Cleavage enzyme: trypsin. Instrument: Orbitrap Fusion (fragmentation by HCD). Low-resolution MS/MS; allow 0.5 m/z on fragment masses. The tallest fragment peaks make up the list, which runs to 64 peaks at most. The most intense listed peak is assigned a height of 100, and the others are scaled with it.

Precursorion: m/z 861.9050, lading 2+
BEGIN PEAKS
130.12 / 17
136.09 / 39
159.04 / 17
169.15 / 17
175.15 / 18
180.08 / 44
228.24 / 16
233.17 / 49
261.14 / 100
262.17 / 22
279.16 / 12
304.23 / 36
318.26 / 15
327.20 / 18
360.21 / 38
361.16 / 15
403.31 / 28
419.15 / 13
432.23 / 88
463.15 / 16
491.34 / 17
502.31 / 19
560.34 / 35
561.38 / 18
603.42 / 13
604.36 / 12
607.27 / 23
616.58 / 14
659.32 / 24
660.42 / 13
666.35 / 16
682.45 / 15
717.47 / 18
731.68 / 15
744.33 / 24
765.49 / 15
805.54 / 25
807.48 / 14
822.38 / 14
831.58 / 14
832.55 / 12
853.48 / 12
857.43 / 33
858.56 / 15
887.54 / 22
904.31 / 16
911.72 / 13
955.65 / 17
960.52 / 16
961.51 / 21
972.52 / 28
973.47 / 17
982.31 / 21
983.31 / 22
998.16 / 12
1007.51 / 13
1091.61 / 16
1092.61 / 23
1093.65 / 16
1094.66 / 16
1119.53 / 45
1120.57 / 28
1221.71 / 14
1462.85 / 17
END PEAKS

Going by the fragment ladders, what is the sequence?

Precursor m/z 861.9050, charge 2+, neutral mass 1721.795 Da.

Stepping through the y ions from the C-terminus, beginning from water plus a proton (19.018):
y1 175.15: +156.13 = R
y2 304.23: +129.08 = E
y3 419.15: +114.92 = D
y5 607.27: +188.12 = maybe G + M, or S + T; order not shown
y6 744.33: +137.06 = H
y7 857.43: +113.10 = L/I
y8 972.52: +115.09 = D
y9 1119.53: +147.01 = F
y ion 1462.85: +343.32 = an unassigned stretch
Intact peptide (MH+) less the final y ion: 259.95 = maybe E + M, or F + L/I, or L/I + M(+15.99), or P + Y; order not shown

b-ion series, N-terminus onward, starting at 1.007 (a proton):
b2 261.14: +260.13 = maybe E + M, or F + L/I, or L/I + M(+15.99), or P + Y; order not shown
b3 360.21: +99.07 = V
b4 491.34: +131.13 = M
b5 604.36: +113.02 = L/I

From these steps alone: <260.13>VMLFDLH<188.12>DER. Each L may be isoleucine.

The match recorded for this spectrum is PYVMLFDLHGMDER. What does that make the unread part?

- PY: calculated 260.116, observed 260.13
- GM: calculated 188.062, observed 188.12
Whole peptide: calculated 1721.791 Da, measured 1721.795.

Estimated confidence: 0.99
Assignments:
  136.09 immonium Y
  175.15 y1
  233.17 a2
  261.14 b2
  304.23 y2
  360.21 b3
  419.15 y3
  491.34 b4
  560.34 y9 2+
  604.36 b5
  607.27 y5
  682.45 y11 2+
  744.33 y6
  857.43 y7
  858.56 y7 13C
  961.51 b8-H2O
  972.52 y8
  973.47 y8 13C
  1119.53 y9
  1120.57 y9 13C
  1462.85 y12